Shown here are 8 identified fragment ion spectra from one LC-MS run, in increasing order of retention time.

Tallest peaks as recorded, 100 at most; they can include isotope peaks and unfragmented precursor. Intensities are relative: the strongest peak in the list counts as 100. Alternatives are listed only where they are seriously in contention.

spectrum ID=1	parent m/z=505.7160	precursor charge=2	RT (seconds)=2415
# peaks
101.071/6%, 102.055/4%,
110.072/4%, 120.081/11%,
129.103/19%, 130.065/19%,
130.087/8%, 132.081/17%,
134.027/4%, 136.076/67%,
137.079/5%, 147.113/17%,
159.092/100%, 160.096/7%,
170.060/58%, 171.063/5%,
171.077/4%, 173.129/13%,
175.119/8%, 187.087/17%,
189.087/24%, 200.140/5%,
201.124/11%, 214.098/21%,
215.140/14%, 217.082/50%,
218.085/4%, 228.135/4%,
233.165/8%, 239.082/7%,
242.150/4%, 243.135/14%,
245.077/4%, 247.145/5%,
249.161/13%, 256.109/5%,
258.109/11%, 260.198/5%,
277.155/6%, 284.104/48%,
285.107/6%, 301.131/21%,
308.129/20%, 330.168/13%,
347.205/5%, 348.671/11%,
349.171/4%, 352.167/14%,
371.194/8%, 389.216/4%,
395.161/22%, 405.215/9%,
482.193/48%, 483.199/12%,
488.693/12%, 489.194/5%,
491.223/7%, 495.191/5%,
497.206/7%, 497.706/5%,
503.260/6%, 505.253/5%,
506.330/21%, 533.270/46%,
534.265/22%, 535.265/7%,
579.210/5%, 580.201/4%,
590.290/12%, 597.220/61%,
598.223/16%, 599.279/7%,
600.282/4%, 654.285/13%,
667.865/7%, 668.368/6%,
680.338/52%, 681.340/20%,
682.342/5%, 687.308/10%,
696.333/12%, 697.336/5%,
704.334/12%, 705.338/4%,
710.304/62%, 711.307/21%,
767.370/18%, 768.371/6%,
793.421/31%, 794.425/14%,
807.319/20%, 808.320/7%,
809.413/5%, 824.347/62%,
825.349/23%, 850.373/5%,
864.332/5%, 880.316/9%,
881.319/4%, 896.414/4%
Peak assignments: 147.11 = y1 +K, 308.13 = y2 +C[+58.0055], 395.16 = y3 +S, 482.19 = y4 +S, 597.22 = y5 +D, 710.30 = y6 +I, 824.35 = y7 +N, 301.13 = b2 +WN, 129.10 = y1-H2O, 130.09 = y1-NH3, 579.21 = y5-H2O, 807.32 = y7-NH3, 284.10 = b2-NH3, 497.21 = parent-NH3 2+, 159.09 = imm(W), 160.10 = imm(W) isotope, 285.11 = b2-NH3 isotope, 483.20 = y4 isotope, 497.71 = parent-NH3 2+ isotope, 598.22 = y5 isotope, 711.31 = y6 isotope, 808.32 = y7-NH3 isotope, 825.35 = y7 isotope
Sequence: WNIDSSC[+58.0055]K
How sure: 90%
Protein: Transferrin receptor protein 1 (Tfrc, Q62351); Species: Mus musculus

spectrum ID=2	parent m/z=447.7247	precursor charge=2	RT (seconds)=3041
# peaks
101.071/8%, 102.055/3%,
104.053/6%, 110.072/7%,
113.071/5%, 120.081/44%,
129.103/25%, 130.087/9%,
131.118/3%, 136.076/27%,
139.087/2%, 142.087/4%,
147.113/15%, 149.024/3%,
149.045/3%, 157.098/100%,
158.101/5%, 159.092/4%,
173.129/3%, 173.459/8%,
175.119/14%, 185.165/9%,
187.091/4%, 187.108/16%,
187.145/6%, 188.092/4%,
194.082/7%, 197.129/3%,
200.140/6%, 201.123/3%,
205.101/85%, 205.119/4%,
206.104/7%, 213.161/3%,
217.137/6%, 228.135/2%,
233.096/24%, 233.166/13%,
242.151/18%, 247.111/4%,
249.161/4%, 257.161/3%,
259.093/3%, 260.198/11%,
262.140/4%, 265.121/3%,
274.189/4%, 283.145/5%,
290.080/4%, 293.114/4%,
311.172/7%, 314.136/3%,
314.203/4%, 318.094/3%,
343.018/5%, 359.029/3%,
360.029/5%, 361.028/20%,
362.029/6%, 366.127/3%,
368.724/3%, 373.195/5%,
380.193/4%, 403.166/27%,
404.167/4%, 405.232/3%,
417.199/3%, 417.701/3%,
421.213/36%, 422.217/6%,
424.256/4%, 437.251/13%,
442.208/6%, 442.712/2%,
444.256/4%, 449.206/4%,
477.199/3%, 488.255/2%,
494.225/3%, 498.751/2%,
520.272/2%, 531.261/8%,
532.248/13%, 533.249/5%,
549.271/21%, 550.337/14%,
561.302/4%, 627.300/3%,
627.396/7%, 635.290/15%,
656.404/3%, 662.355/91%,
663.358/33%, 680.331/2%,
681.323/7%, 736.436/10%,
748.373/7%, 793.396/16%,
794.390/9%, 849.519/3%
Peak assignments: 147.11 = y1 +K, 260.20 = y2 +L, 421.21 = y3 +C[+58.0055], 549.27 = y4 +Q, 662.36 = y5 +L, 793.40 = y6 +M, 233.10 = b2 +TM, 129.10 = y1-H2O, 130.09 = y1-NH3, 531.26 = y4-H2O, 532.25 = y4-NH3, 205.10 = a2, 373.20 = internal-MLQ, 403.17 = internal-LQC[+58.0055], 101.07 = imm(Q), 104.05 = imm(M), 206.10 = a2 isotope, 404.17 = internal-LQC[+58.0055] isotope, 422.22 = y3 isotope, 533.25 = y4-NH3 isotope, 663.36 = y5 isotope, 794.39 = y6 isotope
Sequence: TMLQC[+58.0055]LK
How sure: 90%
Protein: Golgi apparatus protein 1 (Glg1, Q61543); Species: Mus musculus

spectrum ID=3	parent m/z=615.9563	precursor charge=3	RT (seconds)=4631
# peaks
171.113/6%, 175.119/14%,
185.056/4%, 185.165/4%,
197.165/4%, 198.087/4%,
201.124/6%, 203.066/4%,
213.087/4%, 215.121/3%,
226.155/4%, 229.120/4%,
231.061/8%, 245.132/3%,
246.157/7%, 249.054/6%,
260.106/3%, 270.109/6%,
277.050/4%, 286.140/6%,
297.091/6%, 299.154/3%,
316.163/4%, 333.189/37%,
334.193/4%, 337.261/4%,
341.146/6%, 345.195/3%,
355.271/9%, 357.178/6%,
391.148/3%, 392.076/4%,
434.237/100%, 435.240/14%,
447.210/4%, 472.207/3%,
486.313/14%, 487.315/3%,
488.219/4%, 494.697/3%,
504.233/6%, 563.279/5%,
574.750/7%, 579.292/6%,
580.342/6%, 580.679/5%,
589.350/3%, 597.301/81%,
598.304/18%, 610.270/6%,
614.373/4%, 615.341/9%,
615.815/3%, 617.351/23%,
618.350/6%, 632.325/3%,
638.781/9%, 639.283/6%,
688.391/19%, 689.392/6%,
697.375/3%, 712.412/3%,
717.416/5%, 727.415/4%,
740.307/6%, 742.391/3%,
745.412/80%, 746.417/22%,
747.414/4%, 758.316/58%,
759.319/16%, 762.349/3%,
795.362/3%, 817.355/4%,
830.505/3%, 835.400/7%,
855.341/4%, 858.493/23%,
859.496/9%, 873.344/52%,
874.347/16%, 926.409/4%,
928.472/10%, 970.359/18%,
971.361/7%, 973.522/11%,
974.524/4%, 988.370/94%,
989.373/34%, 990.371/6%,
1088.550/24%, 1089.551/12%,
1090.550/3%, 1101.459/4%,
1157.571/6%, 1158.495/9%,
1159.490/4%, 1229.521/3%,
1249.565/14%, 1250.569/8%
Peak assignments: 175.12 = y1 +R, 246.16 = y2 +A, 333.19 = y3 +S, 434.24 = y4 +T, 597.30 = y5 +Y, 299.15 = y5 2+, 758.32 = y6 +C[+58.0055], 873.34 = y7 +D, 988.37 = y8 +D, 1101.46 = y9 +I, 1229.52 = y11 +AG, 355.27 = b3 +KLL, 486.31 = b4 +M, 688.39 = b6 +MA, 745.41 = b7 +G, 858.49 = b8 +I, 973.52 = b9 +D, 1088.55 = b10 +D, 1249.57 = b11 +C[+58.0055], 316.16 = y3-NH3, 579.29 = y5-H2O, 740.31 = y6-H2O, 970.36 = y8-H2O, 337.26 = b3-H2O, 717.42 = a7, 830.51 = a8, 171.11 = internal-GI, 201.12 = internal-ID-CO, 203.07 = internal-DD-CO, 229.12 = internal-ID, 231.06 = internal-DD, 245.13 = internal-LM, 249.05 = internal-DC[+58.0055]-CO, 260.11 = internal-MAG, 277.05 = internal-DC[+58.0055], 286.14 = internal-GID, 357.18 = internal-AGID, 391.15 = internal-MMAG, 392.08 = internal-DDC[+58.0055], 447.21 = internal-LMMA, 334.19 = y3 isotope, 435.24 = y4 isotope, 487.32 = b4 isotope, 598.30 = y5 isotope, 689.39 = b6 isotope, 746.42 = b7 isotope, 747.41 = b7 2nd isotope, 759.32 = y6 isotope, 859.50 = b8 isotope, 874.35 = y7 isotope, 971.36 = y8-H2O isotope, 974.52 = b9 isotope, 989.37 = y8 isotope, 990.37 = y8 2nd isotope, 1089.55 = b10 isotope, 1090.55 = b10 2nd isotope, 1250.57 = b11 isotope
Sequence: KLLMMAGIDDC[+58.0055]YTSAR
How sure: 90%

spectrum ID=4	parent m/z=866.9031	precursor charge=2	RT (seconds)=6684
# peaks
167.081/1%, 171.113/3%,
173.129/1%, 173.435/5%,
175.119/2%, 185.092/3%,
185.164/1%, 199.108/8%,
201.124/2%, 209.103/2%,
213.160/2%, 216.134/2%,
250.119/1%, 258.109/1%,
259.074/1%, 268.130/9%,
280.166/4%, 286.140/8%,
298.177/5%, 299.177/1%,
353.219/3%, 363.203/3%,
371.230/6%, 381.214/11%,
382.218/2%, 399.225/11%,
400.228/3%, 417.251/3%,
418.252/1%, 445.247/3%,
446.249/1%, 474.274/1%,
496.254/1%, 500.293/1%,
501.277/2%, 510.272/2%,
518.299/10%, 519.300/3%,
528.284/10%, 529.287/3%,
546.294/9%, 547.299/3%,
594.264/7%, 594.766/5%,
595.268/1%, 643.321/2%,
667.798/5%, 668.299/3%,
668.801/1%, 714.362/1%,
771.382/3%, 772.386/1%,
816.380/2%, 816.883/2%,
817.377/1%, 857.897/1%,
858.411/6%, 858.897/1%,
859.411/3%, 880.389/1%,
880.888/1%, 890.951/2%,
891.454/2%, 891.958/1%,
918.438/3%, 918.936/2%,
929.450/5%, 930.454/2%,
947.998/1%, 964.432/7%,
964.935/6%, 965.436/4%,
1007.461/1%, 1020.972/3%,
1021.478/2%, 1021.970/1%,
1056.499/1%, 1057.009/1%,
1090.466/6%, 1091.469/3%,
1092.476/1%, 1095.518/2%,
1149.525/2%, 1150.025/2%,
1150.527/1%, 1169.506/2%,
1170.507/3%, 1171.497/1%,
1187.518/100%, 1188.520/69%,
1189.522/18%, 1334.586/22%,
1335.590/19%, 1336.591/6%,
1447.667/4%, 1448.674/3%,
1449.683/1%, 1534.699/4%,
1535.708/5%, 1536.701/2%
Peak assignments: 175.12 = y1 +R, 496.25 = y4 +SSF, 714.36 = y6 +AF, 771.38 = y7 +G, 858.41 = y8 +S, 929.45 = y9 +A, 1187.52 = y11 +PC[+58.0055], 594.26 = y11 2+, 1334.59 = y12 +F, 667.80 = y12 2+, 1447.67 = y13 +L, 1534.70 = y14 +S, 816.38 = y15 2+ +P, 199.11 = b2 +TP, 286.14 = b3 +S, 399.23 = b4 +L, 546.29 = b5 +F, 1169.51 = y11-H2O, 1170.51 = y11-NH3, 268.13 = b3-H2O, 381.21 = b4-H2O, 528.28 = b5-H2O, 171.11 = a2, 371.23 = a4, 518.30 = a5, 857.90 = parent-H2O 2+, 167.08 = internal-PS-H2O, 173.13 = internal-SL-CO, 185.09 = internal-PS, 201.12 = internal-SL, 259.07 = internal-PC[+58.0055], 280.17 = internal-PSL-H2O, 298.18 = internal-PSL, 445.25 = internal-PSLF, 299.18 = internal-PSL isotope, 382.22 = b4-H2O isotope, 400.23 = b4 isotope, 446.25 = internal-PSLF isotope, 519.30 = a5 isotope, 529.29 = b5-H2O isotope, 547.30 = b5 isotope, 594.77 = y11 2+ isotope, 595.27 = y11 2+ 2nd isotope, 668.30 = y12 2+ isotope, 668.80 = y12 2+ 2nd isotope, 772.39 = y7 isotope, 816.88 = y15 2+ isotope, 817.38 = y15 2+ 2nd isotope, 859.41 = y8 isotope, 930.45 = y9 isotope, 1171.50 = y11-NH3 isotope, 1188.52 = y11 isotope, 1189.52 = y11 2nd isotope, 1335.59 = y12 isotope, 1336.59 = y12 2nd isotope, 1448.67 = y13 isotope, 1449.68 = y13 2nd isotope, 1535.71 = y14 isotope, 1536.70 = y14 2nd isotope
Sequence: TPSLFPC[+58.0055]ASGAFSSFR
How sure: 90%
Protein: Galectin-3-binding protein (Lgals3bp, Q07797); Species: Mus musculus

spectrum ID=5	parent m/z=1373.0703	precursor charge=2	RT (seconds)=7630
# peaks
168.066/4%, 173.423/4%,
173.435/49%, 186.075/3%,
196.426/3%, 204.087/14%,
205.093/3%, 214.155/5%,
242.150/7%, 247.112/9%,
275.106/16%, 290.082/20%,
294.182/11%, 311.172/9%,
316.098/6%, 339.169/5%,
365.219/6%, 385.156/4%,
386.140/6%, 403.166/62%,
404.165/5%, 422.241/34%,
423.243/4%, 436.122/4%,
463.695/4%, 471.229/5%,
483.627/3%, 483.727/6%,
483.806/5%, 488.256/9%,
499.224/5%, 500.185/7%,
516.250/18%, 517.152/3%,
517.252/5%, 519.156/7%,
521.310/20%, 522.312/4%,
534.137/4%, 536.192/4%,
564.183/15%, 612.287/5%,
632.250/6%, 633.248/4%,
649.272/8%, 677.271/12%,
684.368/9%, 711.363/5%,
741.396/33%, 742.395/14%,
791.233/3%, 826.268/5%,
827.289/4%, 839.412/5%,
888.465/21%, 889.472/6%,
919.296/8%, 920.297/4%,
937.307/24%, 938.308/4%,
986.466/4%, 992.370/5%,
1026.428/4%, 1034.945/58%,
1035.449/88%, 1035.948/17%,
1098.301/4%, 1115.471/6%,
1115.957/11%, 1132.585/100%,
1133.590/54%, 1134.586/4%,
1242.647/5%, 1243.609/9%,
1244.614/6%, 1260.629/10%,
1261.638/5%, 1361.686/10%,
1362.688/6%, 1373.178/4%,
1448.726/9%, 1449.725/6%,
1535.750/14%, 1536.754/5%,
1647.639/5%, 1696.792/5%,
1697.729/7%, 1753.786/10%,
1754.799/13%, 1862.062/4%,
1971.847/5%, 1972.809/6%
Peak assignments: 294.18 = y2 +FK, 365.22 = y3 +A, 422.24 = y4 +G, 521.31 = y5 +V, 684.37 = y6 +Y, 741.40 = y7 +G, 888.47 = y8 +F, 1132.59 = y10 +PF, 1260.63 = y11 +Q, 1361.69 = y12 +T, 1448.73 = y13 +S, 1535.75 = y14 +S, 1696.79 = y15 +C[+58.0055], 1753.79 = y16 +G, 1971.85 = y18 +GC[+58.0055], 1034.95 = y19 2+ +P, 275.11 = b2 +LC[+58.0055], 403.17 = b3 +Q, 516.25 = b4 +L, 677.27 = b5 +C[+58.0055], 1243.61 = y11-NH3, 1026.43 = y19-NH3 2+, 385.16 = b3-H2O, 386.14 = b3-NH3, 499.22 = b4-NH3, 247.11 = a2, 488.26 = a4, 649.27 = a5, 214.16 = internal-QL-CO, 242.15 = internal-QL, 290.08 = internal-C[+58.0055]Q, 316.10 = internal-C[+58.0055]PG, 534.14 = internal-PGC[+58.0055]GC[+58.0055], 564.18 = internal-C[+58.0055]QLC[+58.0055], 612.29 = internal-PFFGY, 404.17 = b3 isotope, 423.24 = y4 isotope, 517.25 = b4 isotope, 522.31 = y5 isotope, 742.40 = y7 isotope, 889.47 = y8 isotope, 1035.45 = y19 2+ isotope, 1035.95 = y19 2+ 2nd isotope, 1133.59 = y10 isotope, 1134.59 = y10 2nd isotope, 1244.61 = y11-NH3 isotope, 1261.64 = y11 isotope, 1362.69 = y12 isotope, 1449.73 = y13 isotope, 1536.75 = y14 isotope, 1754.80 = y16 isotope
Sequence: LC[+58.0055]QLC[+58.0055]PGC[+58.0055]GC[+58.0055]SSTQPFFGYVGAFK
How sure: 90%

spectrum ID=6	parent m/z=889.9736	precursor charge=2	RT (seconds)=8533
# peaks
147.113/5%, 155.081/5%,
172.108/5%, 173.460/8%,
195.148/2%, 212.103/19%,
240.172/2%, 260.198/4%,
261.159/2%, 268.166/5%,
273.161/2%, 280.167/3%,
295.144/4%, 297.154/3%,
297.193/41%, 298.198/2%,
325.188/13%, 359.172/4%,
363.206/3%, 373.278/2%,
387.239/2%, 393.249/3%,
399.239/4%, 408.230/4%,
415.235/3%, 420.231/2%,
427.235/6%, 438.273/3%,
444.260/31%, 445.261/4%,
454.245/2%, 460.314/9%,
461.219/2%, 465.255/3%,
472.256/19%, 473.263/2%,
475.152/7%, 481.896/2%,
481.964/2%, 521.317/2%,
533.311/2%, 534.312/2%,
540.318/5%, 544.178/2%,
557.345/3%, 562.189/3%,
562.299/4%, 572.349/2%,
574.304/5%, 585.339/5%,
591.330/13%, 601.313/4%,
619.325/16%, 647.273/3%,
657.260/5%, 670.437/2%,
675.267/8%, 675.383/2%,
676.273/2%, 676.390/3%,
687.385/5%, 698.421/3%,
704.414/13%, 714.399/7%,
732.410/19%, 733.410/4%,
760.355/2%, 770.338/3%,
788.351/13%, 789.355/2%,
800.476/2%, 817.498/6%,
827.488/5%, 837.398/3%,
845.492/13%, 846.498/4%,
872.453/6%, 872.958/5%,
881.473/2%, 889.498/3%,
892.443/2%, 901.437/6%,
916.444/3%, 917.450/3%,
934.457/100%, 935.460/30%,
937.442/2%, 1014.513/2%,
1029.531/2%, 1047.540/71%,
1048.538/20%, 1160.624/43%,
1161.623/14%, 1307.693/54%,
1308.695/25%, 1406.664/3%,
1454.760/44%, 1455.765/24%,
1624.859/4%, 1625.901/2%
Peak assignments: 147.11 = y1 +K, 260.20 = y2 +I, 373.28 = y3 +L, 460.31 = y4 +S, 676.39 = y6 +TD, 837.40 = y7 +C[+58.0055], 934.46 = y8 +P, 1047.54 = y9 +L, 1160.62 = y10 +I, 1307.69 = y11 +F, 1454.76 = y12 +F, 1624.86 = y14 +GL, 155.08 = b2 +GP, 212.10 = b3 +G, 325.19 = b4 +L, 472.26 = b5 +F, 619.33 = b6 +F, 732.41 = b7 +I, 845.49 = b8 +L, 1406.66 = b13, 916.44 = y8-H2O, 1029.53 = y9-H2O, 454.25 = b5-H2O, 601.31 = b6-H2O, 714.40 = b7-H2O, 827.49 = b8-H2O, 297.19 = a4, 444.26 = a5, 591.33 = a6, 704.41 = a7, 817.50 = a8, 261.16 = internal-LF, 268.17 = internal-PGL, 295.14 = internal-FF, 408.23 = internal-LFF, 415.24 = internal-PGLF, 465.26 = internal-GLFF, 475.15 = internal-PC[+58.0055]TD, 521.32 = internal-LFFI, 562.19 = internal-PC[+58.0055]TDS, 562.30 = internal-PGLFF, 675.27 = internal-PC[+58.0055]TDSL, 675.38 = internal-PGLFFI, 298.20 = a4 isotope, 445.26 = a5 isotope, 473.26 = b5 isotope, 676.27 = internal-PC[+58.0055]TDSL isotope, 733.41 = b7 isotope, 846.50 = b8 isotope, 917.45 = y8-H2O isotope, 935.46 = y8 isotope, 1048.54 = y9 isotope, 1161.62 = y10 isotope, 1308.70 = y11 isotope, 1455.77 = y12 isotope
Sequence: GPGLFFILPC[+58.0055]TDSLIK
How sure: 90%
Protein: Stomatin (Stom, P54116); Species: Mus musculus

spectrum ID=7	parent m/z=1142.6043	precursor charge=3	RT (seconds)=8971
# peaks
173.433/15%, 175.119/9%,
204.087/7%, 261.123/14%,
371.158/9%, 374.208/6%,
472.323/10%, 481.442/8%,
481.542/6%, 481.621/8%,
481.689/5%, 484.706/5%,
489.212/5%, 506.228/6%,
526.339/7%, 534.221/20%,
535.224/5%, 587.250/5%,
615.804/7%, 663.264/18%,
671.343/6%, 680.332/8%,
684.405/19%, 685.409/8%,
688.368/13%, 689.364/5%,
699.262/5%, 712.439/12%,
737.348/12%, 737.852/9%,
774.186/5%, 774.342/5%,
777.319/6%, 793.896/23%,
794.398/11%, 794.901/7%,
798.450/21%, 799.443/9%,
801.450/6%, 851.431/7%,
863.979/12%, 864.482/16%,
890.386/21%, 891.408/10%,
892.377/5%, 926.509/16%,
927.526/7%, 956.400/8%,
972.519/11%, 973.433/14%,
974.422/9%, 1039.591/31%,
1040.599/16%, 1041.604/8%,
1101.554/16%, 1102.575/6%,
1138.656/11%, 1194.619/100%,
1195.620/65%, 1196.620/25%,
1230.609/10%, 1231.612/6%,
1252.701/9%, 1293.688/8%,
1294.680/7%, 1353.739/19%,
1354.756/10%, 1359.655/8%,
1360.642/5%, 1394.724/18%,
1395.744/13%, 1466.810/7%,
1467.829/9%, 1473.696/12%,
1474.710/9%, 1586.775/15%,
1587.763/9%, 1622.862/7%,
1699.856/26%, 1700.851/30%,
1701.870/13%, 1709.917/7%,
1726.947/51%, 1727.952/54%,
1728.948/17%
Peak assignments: 175.12 = y1 +R, 472.32 = y4 +LAL, 684.41 = y6 +PD, 798.45 = y7 +N, 926.51 = y8 +Q, 1039.59 = y9 +L, 1138.66 = y10 +V, 1252.70 = y11 +N, 1353.74 = y12 +T, 1466.81 = y13 +I, 1726.95 = y15 +PY, 863.98 = y15 2+, 526.34 = b5, 712.44 = b7 +SV, 972.52 = b9 +C[+58.0055]V, 1101.55 = b10 +E, 1230.61 = b11 +E, 615.80 = b11 2+, 1359.66 = b12 +E, 680.33 = b12 2+, 1473.70 = b13 +N, 737.35 = b13 2+, 1586.78 = b14 +I, 793.90 = b14 2+, 1699.86 = b15 +I, 1709.92 = y15-NH3, 261.12 = internal-PY, 374.21 = internal-IPY, 688.37 = internal-PYITNV, 685.41 = y6 isotope, 689.36 = internal-PYITNV isotope, 737.85 = b13 2+ isotope, 794.40 = b14 2+ isotope, 794.90 = b14 2+ 2nd isotope, 799.44 = y7 isotope, 864.48 = y15 2+ isotope, 927.53 = y8 isotope, 1040.60 = y9 isotope, 1041.60 = y9 2nd isotope, 1102.58 = b10 isotope, 1231.61 = b11 isotope, 1354.76 = y12 isotope, 1360.64 = b12 isotope, 1467.83 = y13 isotope, 1474.71 = b13 isotope, 1587.76 = b14 isotope, 1700.85 = b15 isotope, 1701.87 = b15 2nd isotope, 1727.95 = y15 isotope, 1728.95 = y15 2nd isotope
Sequence: KGQVLSVC[+58.0055]VEEENIIPYITNVLQNPDLALR
How sure: 90%

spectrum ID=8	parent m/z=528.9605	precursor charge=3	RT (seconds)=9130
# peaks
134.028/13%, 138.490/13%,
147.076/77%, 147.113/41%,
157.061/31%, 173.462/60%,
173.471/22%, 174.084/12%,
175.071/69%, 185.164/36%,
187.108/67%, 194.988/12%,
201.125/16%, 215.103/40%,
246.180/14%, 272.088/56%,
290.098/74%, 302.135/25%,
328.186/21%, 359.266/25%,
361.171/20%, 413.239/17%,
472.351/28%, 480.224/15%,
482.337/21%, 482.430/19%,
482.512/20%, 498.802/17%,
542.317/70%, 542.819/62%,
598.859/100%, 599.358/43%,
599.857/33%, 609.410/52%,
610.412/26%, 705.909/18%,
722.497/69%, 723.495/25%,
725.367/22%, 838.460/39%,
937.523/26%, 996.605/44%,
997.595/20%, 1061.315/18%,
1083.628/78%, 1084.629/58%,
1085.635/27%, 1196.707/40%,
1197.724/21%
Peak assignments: 147.11 = y1 +K, 246.18 = y2 +V, 359.27 = y3 +L, 472.35 = y4 +L, 609.41 = y5 +H, 722.50 = y6 +L, 996.61 = y8 +C[+58.0055]I, 498.80 = y8 2+, 1083.63 = y9 +S, 542.32 = y9 2+, 1196.71 = y10 +L, 598.86 = y10 2+, 705.91 = y12 2+ +DV, 175.07 = b2 +SS, 290.10 = b3 +D, 157.06 = b2-H2O, 272.09 = b3-H2O, 147.08 = a2, 187.11 = internal-DV-CO, 201.13 = internal-LS, 215.10 = internal-DV, 302.14 = internal-SDV, 328.19 = internal-DVL, 542.82 = y9 2+ isotope, 599.36 = y10 2+ isotope, 599.86 = y10 2+ 2nd isotope, 610.41 = y5 isotope, 723.50 = y6 isotope, 997.60 = y8 isotope, 1084.63 = y9 isotope, 1085.64 = y9 2nd isotope, 1197.72 = y10 isotope
Sequence: SSDVLSC[+58.0055]ILHLLVK
How sure: 90%
Protein: Cullin-7 (Cul7, Q8VE73); Species: Mus musculus

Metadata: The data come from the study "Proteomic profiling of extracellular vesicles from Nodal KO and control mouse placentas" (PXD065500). The sample material stems from Mus musculus. Protease for the digest: trypsin. Spectra from Orbitrap Fusion.